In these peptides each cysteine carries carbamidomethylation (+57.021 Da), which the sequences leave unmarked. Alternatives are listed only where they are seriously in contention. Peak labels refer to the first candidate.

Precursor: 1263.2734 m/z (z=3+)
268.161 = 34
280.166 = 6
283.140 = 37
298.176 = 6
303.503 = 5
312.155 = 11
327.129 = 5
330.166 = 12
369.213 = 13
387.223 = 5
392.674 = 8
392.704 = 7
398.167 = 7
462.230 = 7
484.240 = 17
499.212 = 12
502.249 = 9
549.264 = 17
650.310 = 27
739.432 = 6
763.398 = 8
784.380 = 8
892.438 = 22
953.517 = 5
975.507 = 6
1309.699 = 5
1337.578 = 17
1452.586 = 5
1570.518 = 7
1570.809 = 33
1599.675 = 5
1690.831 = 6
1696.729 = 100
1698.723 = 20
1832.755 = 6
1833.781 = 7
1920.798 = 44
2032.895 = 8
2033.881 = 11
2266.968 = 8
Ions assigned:
- y4, 462.23
- y5, 549.26
- y6, 650.31
- y7, 763.40
- y8, 892.44
- y12, 1337.58
- y13, 1452.59
- y14, 1599.68
- y15, 1696.73
- y16, 1833.78
- y17, 1920.80
- y18, 2033.88
- b4, 387.22
- b5, 502.25
- b8, 784.38
- b3-H2O, 268.16
- b4-H2O, 369.21
- b5-H2O, 484.24
- int(PVT-H2O), 280.17
- int(PNA), 283.14
- int(PVT), 298.18
- int(LTD-H2O), 312.16
- int(DPN), 327.13
- int(LTD), 330.17
- int(DPNA), 398.17
Proposed peptide: ATLTDPNAPVTLTNITMISHPFDNESDEITSNNSK
Estimated confidence: 0.90
Calculated monoisotopic mass: 3786.7894 Da | Mass error: +2.4 ppm | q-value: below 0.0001 | Source protein: Putative membrane traffic protein (G4V9S3) | Residues: 319-353 | Organism: Schistosoma mansoni | Stretches of unproven order: A1-T4, P6-A8, P9-M17, N24-D27, N32-K35

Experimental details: Sample source (organism): Schistosoma mansoni. Sample details: material: esophageal fragment; time: adult, 45 days after mouse infection. Proteolysis was carried out with trypsin.